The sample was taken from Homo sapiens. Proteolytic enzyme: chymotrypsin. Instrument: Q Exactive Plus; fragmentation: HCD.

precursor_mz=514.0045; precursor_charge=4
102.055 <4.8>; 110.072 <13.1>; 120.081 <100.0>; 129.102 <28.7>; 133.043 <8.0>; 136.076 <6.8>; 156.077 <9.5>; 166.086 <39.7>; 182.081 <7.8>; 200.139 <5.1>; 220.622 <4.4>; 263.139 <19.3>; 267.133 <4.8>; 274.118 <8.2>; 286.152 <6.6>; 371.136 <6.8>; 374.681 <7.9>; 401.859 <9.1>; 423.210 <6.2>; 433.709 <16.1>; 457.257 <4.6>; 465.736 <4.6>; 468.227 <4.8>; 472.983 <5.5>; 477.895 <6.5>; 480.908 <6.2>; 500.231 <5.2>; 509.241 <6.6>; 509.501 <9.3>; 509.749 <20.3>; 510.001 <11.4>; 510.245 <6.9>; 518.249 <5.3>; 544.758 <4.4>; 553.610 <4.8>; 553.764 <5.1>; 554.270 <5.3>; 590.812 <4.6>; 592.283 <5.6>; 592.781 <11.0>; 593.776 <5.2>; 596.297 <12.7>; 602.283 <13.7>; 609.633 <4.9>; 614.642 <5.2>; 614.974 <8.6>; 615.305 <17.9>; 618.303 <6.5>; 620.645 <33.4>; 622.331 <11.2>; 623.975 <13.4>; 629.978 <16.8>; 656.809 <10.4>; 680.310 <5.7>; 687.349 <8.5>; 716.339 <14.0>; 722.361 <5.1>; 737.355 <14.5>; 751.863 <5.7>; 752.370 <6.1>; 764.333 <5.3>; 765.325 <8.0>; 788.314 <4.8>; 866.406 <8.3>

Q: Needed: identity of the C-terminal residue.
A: F = phenylalanine.

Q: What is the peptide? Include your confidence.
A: ERHQEHRTEIDARAGTF
Reliability: 99%
Could also be: none

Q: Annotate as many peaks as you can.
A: a1 (102.055) | imm H (110.072) | imm F (120.081) | y1 (166.086) | y2 (267.133) | b2 (286.152) | b9+++ (401.859) | b3 (423.210) | b11+++ (477.895) | precursor-H2O++++ (509.501) | precursor-NH3++++ (509.749) | precursor-NH3++++ M+1 (510.001) | b13+++ (553.610) | b9-NH3++ (593.776) | b15+++ (596.297) | b9++ (602.283) | y6 (622.331) | b16+++ (629.978) | b5 (680.310) | y12++ (687.349) | b11++ (716.339) | y7 (737.355) | b12++ (751.863) | b12++ M+1 (752.370)

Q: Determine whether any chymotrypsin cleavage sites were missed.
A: It has none.

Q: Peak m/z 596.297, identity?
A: m/z 596.297 corresponds to b15+++, i.e. the first 15 residues (ERHQEHRTEIDARAG), charge 3+.